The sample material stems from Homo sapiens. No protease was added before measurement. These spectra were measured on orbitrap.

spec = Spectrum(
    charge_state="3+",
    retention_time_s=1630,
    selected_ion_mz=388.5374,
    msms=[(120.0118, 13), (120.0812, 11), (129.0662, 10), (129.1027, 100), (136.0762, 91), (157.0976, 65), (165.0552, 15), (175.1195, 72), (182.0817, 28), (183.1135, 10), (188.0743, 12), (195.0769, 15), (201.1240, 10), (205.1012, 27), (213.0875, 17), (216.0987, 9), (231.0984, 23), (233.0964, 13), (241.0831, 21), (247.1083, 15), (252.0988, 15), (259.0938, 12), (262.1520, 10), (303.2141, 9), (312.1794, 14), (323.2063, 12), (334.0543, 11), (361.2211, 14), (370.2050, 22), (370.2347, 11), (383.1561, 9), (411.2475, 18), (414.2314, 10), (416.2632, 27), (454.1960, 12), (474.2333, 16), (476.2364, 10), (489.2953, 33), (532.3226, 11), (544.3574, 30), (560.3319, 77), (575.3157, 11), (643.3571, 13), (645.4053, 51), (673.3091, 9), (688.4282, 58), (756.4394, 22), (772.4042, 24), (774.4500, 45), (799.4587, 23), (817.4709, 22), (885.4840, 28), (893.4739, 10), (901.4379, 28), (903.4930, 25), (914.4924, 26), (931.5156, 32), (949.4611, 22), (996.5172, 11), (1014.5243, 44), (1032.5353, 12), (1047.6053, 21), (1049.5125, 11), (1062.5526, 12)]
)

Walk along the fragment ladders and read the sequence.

Precursor neutral mass is 1162.590 Da (m/z 388.5374, charge state 3+).

y ions, from the C-terminus, starting at water plus a proton (19.018):
y1 175.1195: +156.1017 = R
y2 303.2141: +128.0946 = K
y3 489.2953: +186.0812 = W
y4 560.3319: +71.0366 = A
y5 688.4282: +128.0963 = K
y6 817.4709: +129.0427 = E
y7 931.5156: +114.0447 = N
y8 1062.5526: +131.0370 = M
From the last y ion up to MH+: 101.05 = T

The assignment is TMNEKAWKR, and calculation gives its mass as 1162.592 Da.

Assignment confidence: confident, 99%
Ion assignments:
- 175.12: y1
- 205.10: a2
- 233.10: b2
- 303.21: y2
- 489.30: y3
- 560.33: y4
- 688.43: y5
- 799.46: y6-H2O
- 817.47: y6
- 914.49: y7-NH3
- 931.52: y7
- 1062.55: y8